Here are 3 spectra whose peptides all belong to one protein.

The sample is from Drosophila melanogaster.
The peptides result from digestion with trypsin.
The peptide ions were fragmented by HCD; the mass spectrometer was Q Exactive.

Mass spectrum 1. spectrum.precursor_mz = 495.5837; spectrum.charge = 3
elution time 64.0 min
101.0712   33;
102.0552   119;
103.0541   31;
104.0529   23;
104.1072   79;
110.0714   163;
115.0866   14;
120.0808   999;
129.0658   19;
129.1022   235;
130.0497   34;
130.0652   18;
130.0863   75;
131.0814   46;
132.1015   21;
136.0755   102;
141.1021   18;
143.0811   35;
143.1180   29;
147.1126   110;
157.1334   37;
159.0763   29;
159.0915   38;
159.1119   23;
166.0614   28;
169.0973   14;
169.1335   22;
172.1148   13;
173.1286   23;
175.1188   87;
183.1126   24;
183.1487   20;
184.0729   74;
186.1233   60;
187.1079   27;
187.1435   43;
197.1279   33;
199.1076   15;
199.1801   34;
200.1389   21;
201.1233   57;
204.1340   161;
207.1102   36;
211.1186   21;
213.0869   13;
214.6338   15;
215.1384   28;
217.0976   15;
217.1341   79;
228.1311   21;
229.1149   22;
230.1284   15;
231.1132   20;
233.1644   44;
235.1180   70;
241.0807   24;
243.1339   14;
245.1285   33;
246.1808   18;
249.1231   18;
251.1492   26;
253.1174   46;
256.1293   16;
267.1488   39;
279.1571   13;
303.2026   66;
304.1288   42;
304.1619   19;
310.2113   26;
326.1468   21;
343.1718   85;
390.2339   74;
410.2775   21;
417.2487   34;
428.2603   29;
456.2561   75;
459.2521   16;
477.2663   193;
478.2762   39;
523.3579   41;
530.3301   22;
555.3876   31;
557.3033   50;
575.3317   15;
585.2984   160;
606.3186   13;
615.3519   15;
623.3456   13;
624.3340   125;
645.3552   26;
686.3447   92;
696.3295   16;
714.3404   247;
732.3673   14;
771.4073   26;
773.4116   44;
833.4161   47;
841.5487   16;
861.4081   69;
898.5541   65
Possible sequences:
1. ARDLEEFFSSVGK, 99%
Ion assignments: 102.0552 Imm-E, 120.0808 Imm-F, 129.1022 y1-H2O, 130.0863 y1-NH3, 147.1126 y1, 186.1233 y2-H2O, 187.1079 y2-NH3, 204.1340 y2, 211.1186 b2-NH3, 215.1384 LE-CO internal, 230.1284 y5-H2O^2, 243.1339 LE internal, 303.2026 y3, 326.1468 b3-NH3, 343.1718 b3, 390.2339 y4, 428.2603 a4, 456.2561 b4, 459.2521 y5-H2O, 477.2663 y5, 557.3033 a5, 585.2984 b5, 606.3186 y6-H2O, 624.3340 y6, 686.3447 a6, 696.3295 b6-H2O, 714.3404 b6, 771.4073 y7, 833.4161 a7, 861.4081 b7

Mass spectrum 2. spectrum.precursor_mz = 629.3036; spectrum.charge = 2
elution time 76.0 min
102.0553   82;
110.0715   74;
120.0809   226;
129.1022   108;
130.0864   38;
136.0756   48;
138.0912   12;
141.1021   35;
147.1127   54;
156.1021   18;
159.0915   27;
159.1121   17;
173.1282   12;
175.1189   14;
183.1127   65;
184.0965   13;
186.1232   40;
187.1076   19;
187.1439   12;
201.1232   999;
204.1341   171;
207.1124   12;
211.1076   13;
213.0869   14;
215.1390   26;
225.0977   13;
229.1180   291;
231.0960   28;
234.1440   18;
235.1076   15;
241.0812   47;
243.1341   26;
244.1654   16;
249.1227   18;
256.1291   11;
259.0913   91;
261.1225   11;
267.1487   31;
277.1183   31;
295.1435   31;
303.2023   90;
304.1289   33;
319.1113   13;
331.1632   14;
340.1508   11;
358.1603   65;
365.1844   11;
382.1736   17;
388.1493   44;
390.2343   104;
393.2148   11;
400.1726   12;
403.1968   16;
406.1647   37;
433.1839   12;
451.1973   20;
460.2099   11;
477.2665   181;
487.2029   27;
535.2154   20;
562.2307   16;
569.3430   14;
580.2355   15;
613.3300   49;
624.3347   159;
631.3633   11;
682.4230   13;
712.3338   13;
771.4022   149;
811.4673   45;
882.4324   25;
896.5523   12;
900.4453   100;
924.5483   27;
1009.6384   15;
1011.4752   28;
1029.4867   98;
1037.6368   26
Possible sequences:
1. DLEEFFSSVGK, 99%
Ion assignments: 102.0553 Imm-E, 120.0809 Imm-F, 129.1022 y1-H2O, 130.0864 y1-NH3, 147.1127 y1, 186.1232 y2-H2O, 187.1076 y2-NH3, 201.1232 a2, 204.1341 y2, 207.1124 FS-CO internal, 211.1076 b2-H2O, 215.1390 LE-CO internal, 229.1180 b2, 231.0960 EE-CO internal, 235.1076 FS internal, 241.0812 EE-H2O internal, 243.1341 LE internal, 249.1227 EF-CO internal, 259.0913 EE internal, 267.1487 FF-CO internal, 277.1183 EF internal, 295.1435 FF internal, 303.2023 y3, 331.1632 SSVG internal, 340.1508 b3-H2O, 358.1603 b3, 382.1736 FFS internal, 390.2343 y4, 477.2665 y5, 487.2029 b4, 624.3347 y6, 771.4022 y7, 882.4324 y8-H2O, 900.4453 y8, 1011.4752 y9-H2O, 1029.4867 y9

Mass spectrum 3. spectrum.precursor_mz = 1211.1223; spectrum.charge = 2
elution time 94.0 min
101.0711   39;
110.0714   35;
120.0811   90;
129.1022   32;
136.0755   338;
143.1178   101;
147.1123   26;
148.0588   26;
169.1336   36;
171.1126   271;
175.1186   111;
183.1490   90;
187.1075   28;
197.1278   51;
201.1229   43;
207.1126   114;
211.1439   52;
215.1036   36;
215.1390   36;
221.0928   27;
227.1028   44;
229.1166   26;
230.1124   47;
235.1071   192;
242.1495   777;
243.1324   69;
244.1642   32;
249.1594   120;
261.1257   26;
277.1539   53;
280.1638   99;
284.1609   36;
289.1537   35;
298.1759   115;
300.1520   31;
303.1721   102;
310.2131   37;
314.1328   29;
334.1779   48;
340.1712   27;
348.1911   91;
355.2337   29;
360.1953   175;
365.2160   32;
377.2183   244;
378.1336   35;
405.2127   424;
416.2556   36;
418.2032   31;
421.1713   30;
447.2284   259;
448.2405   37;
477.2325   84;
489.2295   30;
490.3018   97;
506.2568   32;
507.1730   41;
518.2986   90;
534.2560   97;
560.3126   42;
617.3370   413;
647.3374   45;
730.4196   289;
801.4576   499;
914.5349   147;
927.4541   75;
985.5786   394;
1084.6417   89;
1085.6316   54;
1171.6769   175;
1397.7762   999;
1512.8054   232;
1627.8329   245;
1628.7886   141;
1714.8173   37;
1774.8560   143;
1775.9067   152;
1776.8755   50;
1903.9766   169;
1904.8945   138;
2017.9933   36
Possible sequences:
1. GIAYIEFDDPESVALALGLSGQR, 99%
Ion assignments: 101.0711 Imm-Q, 120.0811 Imm-F, 136.0755 Imm-Y, 143.1178 a2, 171.1126 b2, 175.1186 y1, 187.1075 SV internal, 201.1229 LS internal, 207.1126 AY-CO internal, 215.1390 IE-CO internal, 227.1028 PE internal, 235.1071 AY internal, 242.1495 b3, 243.1324 IE internal, 249.1594 YI-CO internal, 277.1539 YI internal, 303.1721 y2, 314.1328 PES internal, 348.1911 IAY internal, 355.2337 VALA internal, 360.1953 y3, 377.2183 a4, 405.2127 b4, 447.2284 y4, 477.2325 AYIE internal, 490.3018 a5, 507.1730 EFDD internal, 518.2986 b5, 560.3126 y5, 617.3370 y6, 647.3374 b6, 730.4196 y7, 801.4576 y8, 914.5349 y9, 985.5786 y10, 1084.6417 y11, 1171.6769 y12, 1397.7762 y14, 1512.8054 y15, 1627.8329 y16

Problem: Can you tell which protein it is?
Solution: Caper, isoform A (Caper, Q9VM49).

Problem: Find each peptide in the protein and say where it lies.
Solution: ARDLEEFFSSVGK (250-262), DLEEFFSSVGK (252-262), GIAYIEFDDPESVALALGLSGQR (279-301).

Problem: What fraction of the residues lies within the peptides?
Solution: 6% (36 of 594 residues).